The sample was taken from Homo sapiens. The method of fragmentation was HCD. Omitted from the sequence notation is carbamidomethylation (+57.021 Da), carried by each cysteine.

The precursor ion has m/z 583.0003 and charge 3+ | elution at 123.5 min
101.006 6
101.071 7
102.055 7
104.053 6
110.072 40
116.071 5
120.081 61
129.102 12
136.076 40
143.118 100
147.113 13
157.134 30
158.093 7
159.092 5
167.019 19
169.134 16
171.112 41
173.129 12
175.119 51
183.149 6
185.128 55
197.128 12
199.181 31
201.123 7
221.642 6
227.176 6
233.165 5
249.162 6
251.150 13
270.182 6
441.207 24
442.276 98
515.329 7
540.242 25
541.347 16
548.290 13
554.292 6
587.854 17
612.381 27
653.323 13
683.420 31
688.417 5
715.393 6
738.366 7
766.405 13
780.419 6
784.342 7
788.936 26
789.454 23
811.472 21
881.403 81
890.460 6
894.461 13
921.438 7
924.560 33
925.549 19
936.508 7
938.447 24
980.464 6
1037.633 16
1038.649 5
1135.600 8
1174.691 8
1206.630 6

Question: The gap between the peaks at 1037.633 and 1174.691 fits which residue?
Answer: That is a gap of 137.058, so it matches histidine (H) (residue mass 137.059).

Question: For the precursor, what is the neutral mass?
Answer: The neutral mass is 1745.979 Da, from (m/z − 1.00728) × 3.

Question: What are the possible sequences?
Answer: AVDSTVHILQAAVPVAR
Confidence in the match: 0.99

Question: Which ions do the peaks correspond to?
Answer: a2 at 143.118, y4 at 442.276, y1 at 175.119, b2 at 171.112, immonium H at 110.072, y9 at 924.560, y7 at 683.420, internal IL-CO at 199.181, y6 at 612.381, y15++ at 788.936, y8 at 811.472, y11++ at 587.854, y5 at 541.347, internal VP-CO at 169.134, y10 at 1037.633, internal HI at 251.150, internal TV-CO at 173.129, internal VP at 197.128, y11 at 1174.691, b11 at 1135.600, b9 at 936.508, y1-NH3 at 158.093, immonium Q at 101.071, internal TV at 201.123, b12 at 1206.630, y4++ at 221.642, internal IL at 227.176, y15-NH3++ at 780.419

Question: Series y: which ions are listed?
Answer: y1, y4, y5, y6, y7, y8, y9, y10, y11 and y15.